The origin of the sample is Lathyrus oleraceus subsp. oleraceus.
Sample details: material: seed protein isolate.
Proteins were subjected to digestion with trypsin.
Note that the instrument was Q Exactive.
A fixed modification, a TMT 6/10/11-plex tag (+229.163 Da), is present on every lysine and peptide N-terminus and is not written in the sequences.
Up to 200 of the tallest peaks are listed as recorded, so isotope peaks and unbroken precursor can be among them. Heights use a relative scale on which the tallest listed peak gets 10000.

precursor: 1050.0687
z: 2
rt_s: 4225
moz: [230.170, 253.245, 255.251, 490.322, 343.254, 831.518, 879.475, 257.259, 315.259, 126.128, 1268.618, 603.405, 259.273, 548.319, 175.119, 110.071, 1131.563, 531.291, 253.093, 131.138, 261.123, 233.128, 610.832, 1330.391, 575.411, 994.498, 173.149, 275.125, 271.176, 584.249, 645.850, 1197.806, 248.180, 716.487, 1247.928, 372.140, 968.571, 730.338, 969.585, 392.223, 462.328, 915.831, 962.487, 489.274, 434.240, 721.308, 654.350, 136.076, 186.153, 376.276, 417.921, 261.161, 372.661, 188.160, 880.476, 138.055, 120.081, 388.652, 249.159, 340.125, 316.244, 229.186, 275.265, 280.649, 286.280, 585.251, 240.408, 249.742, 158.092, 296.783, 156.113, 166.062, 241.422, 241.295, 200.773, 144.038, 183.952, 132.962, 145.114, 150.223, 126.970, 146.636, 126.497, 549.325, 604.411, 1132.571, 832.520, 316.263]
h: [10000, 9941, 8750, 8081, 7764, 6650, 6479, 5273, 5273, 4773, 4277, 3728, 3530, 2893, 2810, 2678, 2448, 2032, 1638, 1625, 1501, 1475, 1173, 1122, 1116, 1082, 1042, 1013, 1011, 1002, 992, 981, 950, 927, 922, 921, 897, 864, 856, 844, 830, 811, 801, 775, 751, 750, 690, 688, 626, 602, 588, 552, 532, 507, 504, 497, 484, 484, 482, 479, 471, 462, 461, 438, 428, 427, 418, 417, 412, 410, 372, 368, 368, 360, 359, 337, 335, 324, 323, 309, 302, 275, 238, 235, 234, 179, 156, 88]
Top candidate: LFLLDHHDSIMPYLR
Match confidence: 90%
Lower-ranked matches: LFILDHHDSLMPYLR [5%]
Leucine and isoleucine cannot be told apart here.
Mods: only the fixed ones | Intensity explained: 63% | Cleavages seen: 11 of 14 | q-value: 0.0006 | Order not fixed by the main ion series: I10-M11, P12-L14
Fragment ions under the best match:
110.07 → imm H
120.08 → imm F
126.13 → tag reporter
131.14 → tag reporter
136.08 → imm Y
158.09 → y1-NH3
175.12 → y1
230.17 → tag ion
233.13 → int. PY-CO
253.09 → int. DH
261.12 → int. PY
261.16 → int. FL
271.18 → y2-NH3
275.13 → int. HH
315.26 → a1
316.26 → a1 iso1
340.13 → int. HDS
343.25 → b1
434.24 → y3-NH3
462.33 → a2
489.27 → int. FLLD
490.32 → b2
531.29 → y4-NH3
548.32 → y4
549.33 → y4 iso1
575.41 → a3
603.41 → b3
604.41 → b3 iso1
610.83 → b8^2+
654.35 → b9^2+
716.49 → b4
831.52 → b5
832.52 → b5 iso1
879.48 → y7
880.48 → y7 iso1
968.57 → b6
994.50 → y8
1131.56 → y9
1132.57 → y9 iso1
1268.62 → y10